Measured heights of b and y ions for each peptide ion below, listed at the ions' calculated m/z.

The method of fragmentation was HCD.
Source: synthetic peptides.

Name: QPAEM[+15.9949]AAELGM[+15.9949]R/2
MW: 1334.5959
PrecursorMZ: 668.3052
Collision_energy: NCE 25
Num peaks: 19
175.119 11 y(1)
226.119 3 b(2)
297.156 7 b(3)
322.154 6 y(2)
379.176 85 y(3)
455.710 20 y(8)(2+)
492.260 74 y(4)
520.231 19 y(9)(2+)
555.750 28 y(10)(2+)
604.276 24 y(11)(2+)
621.302 81 y(5)
644.271 2 b(6)
692.340 93 y(6)
763.377 100 y(7)
844.351 3 b(8)
910.412 46 y(8)
957.435 2 b(9)
1039.455 9 y(9)
1110.492 17 y(10)

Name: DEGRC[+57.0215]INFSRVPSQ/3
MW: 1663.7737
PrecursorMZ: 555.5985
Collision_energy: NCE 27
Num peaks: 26
147.076 56 y(1)
234.108 6 y(2)
245.077 27 b(2)
309.619 6 b(5)(2+)
331.161 33 y(3)
366.161 3 b(6)(2+)
410.719 9 y(7)(2+)
423.182 21 b(7)(2+)
430.230 6 y(4)
458.199 3 b(4)
467.741 3 y(8)(2+)
496.716 12 b(8)(2+)
586.331 13 y(5)
618.283 30 b(10)(2+)
667.817 68 b(11)(2+)
673.363 72 y(6)
682.349 3 y(11)(2+)
710.859 93 y(12)(2+)
716.344 3 b(12)(2+)
731.314 18 b(6)
759.860 100 b(13)(2+)
775.381 2 y(13)(2+)
820.431 56 y(7)
845.357 29 b(7)
934.474 22 y(8)
992.425 2 b(8)

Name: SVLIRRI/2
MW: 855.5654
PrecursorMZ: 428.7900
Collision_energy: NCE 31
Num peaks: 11
132.102 26 y(1)
187.108 100 b(2)
279.198 28 y(4)(2+)
288.203 28 y(2)
300.192 38 b(3)
335.740 21 y(5)(2+)
363.243 26 b(6)(2+)
444.304 15 y(3)
557.388 31 y(4)
569.377 23 b(5)
670.472 15 y(5)

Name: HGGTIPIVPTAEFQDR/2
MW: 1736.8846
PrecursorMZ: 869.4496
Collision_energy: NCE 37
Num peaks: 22
175.119 25 y(1)
195.088 43 b(2)
252.109 14 b(3)
290.146 2 y(2)
353.157 44 b(4)
418.204 2 y(3)
466.241 23 b(5)
563.294 3 b(6)
565.273 14 y(4)
676.378 2 b(7)
694.315 2 y(5)
765.353 3 y(6)
775.446 3 b(8)
866.400 2 y(7)
963.453 37 y(8)
1062.521 11 y(9)
1175.605 6 y(10)
1272.658 100 y(11)
1385.742 6 y(12)
1486.790 2 y(13)
1543.812 6 y(14)
1600.833 7 y(15)

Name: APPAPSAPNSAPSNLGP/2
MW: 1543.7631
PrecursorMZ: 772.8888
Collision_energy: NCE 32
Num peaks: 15
116.071 75 y(1)
169.097 31 b(2)
173.092 100 y(2)
266.150 39 b(3)
286.176 7 y(3)
337.187 44 b(4)
521.272 16 b(6)
584.304 45 y(6)
592.309 37 b(7)
655.341 8 y(7)
890.437 21 b(10)
953.469 18 y(10)
961.474 84 b(11)
1259.601 17 b(14)
1372.686 20 b(15)

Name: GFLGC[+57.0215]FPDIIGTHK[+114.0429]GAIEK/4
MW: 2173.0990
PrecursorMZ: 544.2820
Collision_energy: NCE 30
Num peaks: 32
147.113 7 y(1)
205.097 19 b(2)
276.155 6 y(2)
318.181 7 b(3)
375.203 3 b(4)
389.239 3 y(3)
389.888 2 y(10)(3+)
448.751 5 y(7)(2+)
460.277 1 y(4)
498.275 28 y(13)(3+)
499.275 6 y(8)(2+)
517.298 7 y(5)
527.786 39 y(9)(2+)
535.233 8 b(5)
547.298 7 y(14)(3+)
584.328 42 y(10)(2+)
600.642 3 y(15)(3+)
640.870 20 y(11)(2+)
657.344 3 y(17)(3+)
682.302 6 b(6)
698.383 26 y(12)(2+)
746.910 100 y(13)(2+)
759.436 6 y(6)
820.444 28 y(14)(2+)
894.381 5 b(8)
896.495 4 y(7)
900.459 4 y(15)(2+)
928.970 9 y(16)(2+)
997.543 2 y(8)
1007.466 2 b(9)
1054.564 11 y(9)
1167.648 4 y(10)

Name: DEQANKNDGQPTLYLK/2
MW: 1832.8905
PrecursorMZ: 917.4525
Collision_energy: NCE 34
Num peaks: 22
147.113 67 y(1)
245.077 50 b(2)
260.197 61 y(2)
373.135 67 b(3)
423.260 67 y(3)
444.173 33 b(4)
536.344 28 y(4)
550.734 14 b(10)(2+)
637.392 11 y(5)
649.784 6 b(12)(2+)
686.310 8 b(6)
734.445 100 y(6)
800.353 14 b(7)
915.380 17 b(8)
919.525 33 y(8)
1034.552 33 y(9)
1100.460 72 b(10)
1148.595 47 y(10)
1276.690 31 y(11)
1390.733 17 y(12)
1411.645 8 b(13)
1461.770 14 y(13)

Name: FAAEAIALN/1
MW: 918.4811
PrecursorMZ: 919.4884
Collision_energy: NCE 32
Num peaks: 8
133.061 13 y(1)
219.113 24 b(2)
246.145 12 y(2)
290.150 51 b(3)
419.193 47 b(4)
490.230 100 b(5)
603.314 53 b(6)
674.351 31 b(7)

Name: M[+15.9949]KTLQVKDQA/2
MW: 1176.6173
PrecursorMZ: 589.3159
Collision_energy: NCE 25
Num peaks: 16
218.114 29 y(2)
276.138 76 b(2)
333.140 27 y(3)
377.185 33 b(3)
461.235 60 y(4)
480.763 32 b(8)(2+)
490.269 25 b(4)
544.792 100 b(9)(2+)
560.304 44 y(5)
618.328 27 b(5)
688.362 30 y(6)
717.396 52 b(6)
801.446 45 y(7)
845.491 25 b(7)
902.494 69 y(8)
960.518 32 b(8)

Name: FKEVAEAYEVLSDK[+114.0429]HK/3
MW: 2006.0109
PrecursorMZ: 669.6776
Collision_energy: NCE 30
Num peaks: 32
147.113 20 y(1)
263.658 6 y(3)(2+)
276.171 40 b(2)
284.172 14 y(2)
364.688 13 y(5)(2+)
405.213 26 b(3)
421.230 23 y(6)(2+)
470.764 10 y(7)(2+)
504.282 11 b(4)
526.310 18 y(3)
534.256 11 b(9)(2+)
535.285 9 y(8)(2+)
575.319 6 b(5)
616.817 11 y(9)(2+)
641.337 26 y(4)
652.336 21 y(10)(2+)
704.361 9 b(6)
716.857 11 y(11)(2+)
728.369 100 y(5)
752.376 49 y(12)(2+)
775.398 30 b(7)
801.910 41 y(13)(2+)
841.453 90 y(6)
866.431 90 y(14)(2+)
930.479 12 y(15)(2+)
938.462 14 b(8)
940.521 41 y(7)
1067.504 35 b(9)
1069.564 32 y(8)
1166.573 15 b(10)
1232.627 18 y(9)
1303.664 11 y(10)